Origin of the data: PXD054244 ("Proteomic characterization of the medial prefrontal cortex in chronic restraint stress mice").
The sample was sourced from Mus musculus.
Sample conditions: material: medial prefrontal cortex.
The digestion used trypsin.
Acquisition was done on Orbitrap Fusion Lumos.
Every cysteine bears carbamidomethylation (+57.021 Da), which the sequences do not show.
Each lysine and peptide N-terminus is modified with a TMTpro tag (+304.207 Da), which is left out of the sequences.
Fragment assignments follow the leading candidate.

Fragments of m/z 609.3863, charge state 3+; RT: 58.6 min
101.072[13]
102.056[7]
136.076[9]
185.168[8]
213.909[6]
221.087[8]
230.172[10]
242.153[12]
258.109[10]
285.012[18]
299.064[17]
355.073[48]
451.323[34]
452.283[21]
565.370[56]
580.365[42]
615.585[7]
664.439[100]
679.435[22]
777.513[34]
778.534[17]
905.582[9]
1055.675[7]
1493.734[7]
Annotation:
* 451.323 = y1+ +K
* 580.365 = y2+ +E
* 679.435 = y3+ +V
* 452.283 = b1+ +F
* 565.370 = b2+ +I
* 664.439 = b3+ +V
* 905.582 = b5+ +LQ
* 242.153 = LQ internal
* 258.109 = QE internal
* 101.072 = immonium Q
* 102.056 = immonium E
Proposed peptide: FIVLQELVEK (99%)
PTMs: only the fixed ones
Calculated monoisotopic mass: 1825.1210 Da
Mass error: +8.8 ppm
Share of listed intensity explained: 62%
Bond coverage: 7 of 9
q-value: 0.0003
Source protein: U3 small nucleolar RNA-associated protein 15 homolog (Utp15, Q8C7V3)
Position in protein: 463-472
Taxon: Mus musculus
Measured neutral mass: 1825.137 Da
Order not fixed by the main ion series: L4-Q5, E6-L7